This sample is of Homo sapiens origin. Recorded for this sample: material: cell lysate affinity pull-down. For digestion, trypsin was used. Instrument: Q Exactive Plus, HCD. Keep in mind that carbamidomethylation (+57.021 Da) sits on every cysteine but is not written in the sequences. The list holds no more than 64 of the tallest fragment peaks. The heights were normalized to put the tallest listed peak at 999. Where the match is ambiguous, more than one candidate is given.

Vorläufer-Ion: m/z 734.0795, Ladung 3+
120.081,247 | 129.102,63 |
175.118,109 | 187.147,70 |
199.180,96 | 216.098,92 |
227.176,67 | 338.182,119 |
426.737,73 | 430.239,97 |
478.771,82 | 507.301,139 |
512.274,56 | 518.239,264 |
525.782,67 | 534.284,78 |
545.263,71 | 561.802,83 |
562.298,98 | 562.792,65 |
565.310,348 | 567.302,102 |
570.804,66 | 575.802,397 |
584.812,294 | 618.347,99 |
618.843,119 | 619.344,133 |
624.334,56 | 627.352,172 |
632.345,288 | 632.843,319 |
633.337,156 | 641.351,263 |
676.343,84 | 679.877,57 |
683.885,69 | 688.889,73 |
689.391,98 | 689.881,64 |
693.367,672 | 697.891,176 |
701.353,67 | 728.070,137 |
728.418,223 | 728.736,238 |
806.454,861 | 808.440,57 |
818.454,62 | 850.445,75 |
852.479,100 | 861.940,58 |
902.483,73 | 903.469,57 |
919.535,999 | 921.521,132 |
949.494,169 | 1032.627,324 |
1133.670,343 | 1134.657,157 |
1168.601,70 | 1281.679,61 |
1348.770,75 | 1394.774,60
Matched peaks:
ion	m/z
immonium F	120.081
y1+	175.118
IL-CO internal	199.180
SQ internal	216.098
IL internal	227.176
y2+	338.182
b7++	426.737
b4+	507.301
b9-NH3++	525.782
b9++	534.284
y4+	565.310
b10-H2O++	575.802
b10++	584.812
b11-H2O++	632.345
b11-NH3++	632.843
b11++	641.351
y5-NH3+	676.343
b12-H2O++	688.889
b12-NH3++	689.391
y5+	693.367
b12++	697.891
prec-H2O+++	728.070
prec-NH3+++	728.418
y6+	806.454
b14++	818.454
b7+	852.479
y7+	919.535
y8+	1032.627
y9+	1133.670
b10+	1168.601
b11+	1281.679
y11+	1348.770
b12+	1394.774
Rank 1: LHNK(me)PTFSQTILIQNIYR
How sure: 85%
Molecular formula: C101H162N28O27; Precursor error: +0.1 ppm; Share of listed intensity explained: 70%; Backbone bonds with an ion: 10 of 17; Neutral mass: 2199.217 Da; Residues the ladder does not order: L1-K4, P5-F7, S8-Q9, N15-I16